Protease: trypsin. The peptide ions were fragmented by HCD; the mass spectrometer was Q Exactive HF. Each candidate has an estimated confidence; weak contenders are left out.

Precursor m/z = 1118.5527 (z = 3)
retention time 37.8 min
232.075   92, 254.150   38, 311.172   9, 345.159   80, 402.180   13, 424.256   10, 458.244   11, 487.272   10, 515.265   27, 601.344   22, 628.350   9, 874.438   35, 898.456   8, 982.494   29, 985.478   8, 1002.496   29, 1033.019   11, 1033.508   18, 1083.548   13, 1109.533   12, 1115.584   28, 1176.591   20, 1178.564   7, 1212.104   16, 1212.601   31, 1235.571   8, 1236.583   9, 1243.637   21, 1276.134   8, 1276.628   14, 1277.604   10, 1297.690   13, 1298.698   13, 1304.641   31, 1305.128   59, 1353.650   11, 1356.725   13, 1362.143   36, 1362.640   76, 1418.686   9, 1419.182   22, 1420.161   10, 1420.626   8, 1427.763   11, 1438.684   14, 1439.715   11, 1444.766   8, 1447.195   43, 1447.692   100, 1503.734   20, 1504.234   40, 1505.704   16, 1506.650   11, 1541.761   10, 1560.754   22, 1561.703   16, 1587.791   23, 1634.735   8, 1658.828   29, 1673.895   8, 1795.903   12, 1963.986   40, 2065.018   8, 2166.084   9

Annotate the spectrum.
b2 232.075 | b3 345.159 | b4 458.244 | a5 487.272 | b5 515.265 | y6 601.344 | b6 628.350 | y9 874.438 | y10-17 985.478 | y10 1002.496 | y11 1115.584 | y12 1243.637 | y25^2 1277.604 | y13 1356.725 | y14 1427.763 | y15 1587.791 | y16 1658.828

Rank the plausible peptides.
AC[Carbamidomethyl]IIGIDGGAAWTTNGHAC[Carbamidomethyl]ALQLQGSEGANIAR - 90%

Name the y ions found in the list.
y6, y9, y10, y11, y12, y13, y14, y15, y16 and y25.